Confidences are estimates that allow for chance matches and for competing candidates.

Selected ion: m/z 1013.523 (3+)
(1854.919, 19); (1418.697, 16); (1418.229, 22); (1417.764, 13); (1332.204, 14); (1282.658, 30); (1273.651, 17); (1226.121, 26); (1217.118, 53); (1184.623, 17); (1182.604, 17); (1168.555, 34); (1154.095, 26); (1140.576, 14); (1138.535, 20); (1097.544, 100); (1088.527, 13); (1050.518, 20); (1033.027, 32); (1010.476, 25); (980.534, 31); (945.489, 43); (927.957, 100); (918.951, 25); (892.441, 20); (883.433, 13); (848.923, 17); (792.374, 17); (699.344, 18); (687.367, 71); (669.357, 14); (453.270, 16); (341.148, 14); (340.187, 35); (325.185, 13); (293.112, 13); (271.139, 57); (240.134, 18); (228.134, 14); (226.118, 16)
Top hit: GDSVSKLPKGPSEN(deam)GELSAPLELGSLVNGVS (tentative)
Observed mass: 3037.547 Da
Assigned peaks:
271.139 internal VNG
340.187 internal PLE
341.148 b4-H2O
453.270 internal PLEL
669.357 b7-H2O
687.367 b7
699.344 b14++
792.374 b16++
848.923 b17++
883.433 b18-H2O++
892.441 b18++
918.951 b19-H2O++
927.957 b19++
1033.027 b21++
1088.527 b22-H2O++
1097.544 b22++
1154.095 b23++
1182.604 b24++
1217.118 b25-H2O++
1226.121 b25++
1273.651 b26-H2O++
1282.658 b13
1332.204 b27++
1854.919 b19

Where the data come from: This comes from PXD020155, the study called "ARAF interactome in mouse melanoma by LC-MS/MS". The sample derives from Mus musculus. Sample details: strain: NRAS-mutated mouse melanoma cells; material: cultured melanoma cells; medium: HAM F-12 with 10% fetal bovine serum; extract: anti-ARAF immunoprecipitation, on-bead tryptic digest. Digestion: trypsin. Peptides were fragmented with HCD and the spectra were recorded on Q Exactive HF-X.